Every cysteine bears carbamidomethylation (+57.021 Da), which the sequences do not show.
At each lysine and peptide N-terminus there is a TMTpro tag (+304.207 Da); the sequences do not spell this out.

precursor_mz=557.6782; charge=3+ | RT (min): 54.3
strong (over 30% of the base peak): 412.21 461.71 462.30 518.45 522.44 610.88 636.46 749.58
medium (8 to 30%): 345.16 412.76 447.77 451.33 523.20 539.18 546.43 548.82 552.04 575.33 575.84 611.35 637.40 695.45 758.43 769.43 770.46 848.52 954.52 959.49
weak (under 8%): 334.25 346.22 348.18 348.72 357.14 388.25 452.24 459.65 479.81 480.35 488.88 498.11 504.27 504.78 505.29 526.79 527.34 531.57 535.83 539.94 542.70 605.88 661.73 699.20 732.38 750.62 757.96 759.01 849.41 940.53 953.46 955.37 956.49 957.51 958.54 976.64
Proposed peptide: GVPHQVLNAK (prob. 99%)
Modified residues: only the fixed ones
Calculated mass: 1670.0125 Da
Matched intensity: 60%
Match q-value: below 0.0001
Protein match: Protein translocase subunit SecA (secA, A0A291QH65)
Taxon: Streptomyces formicae
Measured neutral mass: 1670.013 Da
Annotated peaks:
y1 451.33
y2 522.44
y3 636.46
y4 749.58
y5 848.52
y6 976.64
y6²⁺ 488.88
y8²⁺ 605.88
b4 695.45
b5²⁺ 412.21
b6²⁺ 461.71
b7²⁺ 518.45
b8²⁺ 575.33
b9²⁺ 610.88
a1 334.25
precursor-H2O³⁺ 552.04
y1+i 452.24
y3+i 637.40
y4+i 750.62
y5+i 849.41

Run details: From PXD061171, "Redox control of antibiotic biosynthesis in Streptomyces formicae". Organism(s): Streptomyces formicae. Experimental condition: material: whole-cell biomass; medium: SFM agar; time: 5 days growth. The sample was digested using trypsin. Instrument used: Orbitrap Eclipse. Fragmentation used: CID. Fragments were measured at unit resolution, so match them within 0.5 m/z.